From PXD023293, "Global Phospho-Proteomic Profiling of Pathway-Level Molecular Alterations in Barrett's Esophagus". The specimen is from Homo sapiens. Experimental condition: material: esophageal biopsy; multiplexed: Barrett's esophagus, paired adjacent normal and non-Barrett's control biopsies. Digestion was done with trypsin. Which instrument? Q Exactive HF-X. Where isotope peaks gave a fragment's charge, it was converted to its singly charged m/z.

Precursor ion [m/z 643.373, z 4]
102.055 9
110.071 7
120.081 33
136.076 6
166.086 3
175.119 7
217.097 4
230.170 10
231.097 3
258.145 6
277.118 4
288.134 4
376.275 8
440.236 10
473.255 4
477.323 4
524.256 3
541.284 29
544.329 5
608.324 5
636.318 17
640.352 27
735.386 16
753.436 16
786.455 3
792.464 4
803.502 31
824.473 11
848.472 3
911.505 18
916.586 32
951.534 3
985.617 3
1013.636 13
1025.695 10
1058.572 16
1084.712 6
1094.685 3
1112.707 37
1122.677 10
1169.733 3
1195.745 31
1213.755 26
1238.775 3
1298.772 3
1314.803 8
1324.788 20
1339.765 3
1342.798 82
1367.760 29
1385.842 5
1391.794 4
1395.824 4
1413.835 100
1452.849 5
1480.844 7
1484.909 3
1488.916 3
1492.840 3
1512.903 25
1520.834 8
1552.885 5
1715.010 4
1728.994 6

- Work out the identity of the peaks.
  102.055 = Imm-E, 110.071 = Imm-H, 120.081 = Imm-F, 175.119 = y1, 230.170 = whole tag, 231.097 = int(TE), 258.145 = int(VTG), 440.236 = y4, 524.256 = y5-NH3, 541.284 = y5, 640.352 = y6, 753.436 = y7, 803.502 = b3, 824.473 = y8, 911.505 = y9, 916.586 = b4, 1013.636 = b5, 1058.572 = y10, 1084.712 = a6, 1112.707 = b6, 1195.745 = b7-H2O, 1213.755 = b7, 1314.803 = a8, 1324.788 = b8-H2O, 1342.798 = b8, 1385.842 = a9, 1395.824 = b9-H2O, 1413.835 = b9, 1484.909 = a10, 1512.903 = b10, 1728.994 = b12-H2O

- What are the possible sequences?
  (tmt)-TK(tmt)DLPVTEAVFSALVTGHAR
Assignment confidence: 99%
Other contenders: none in contention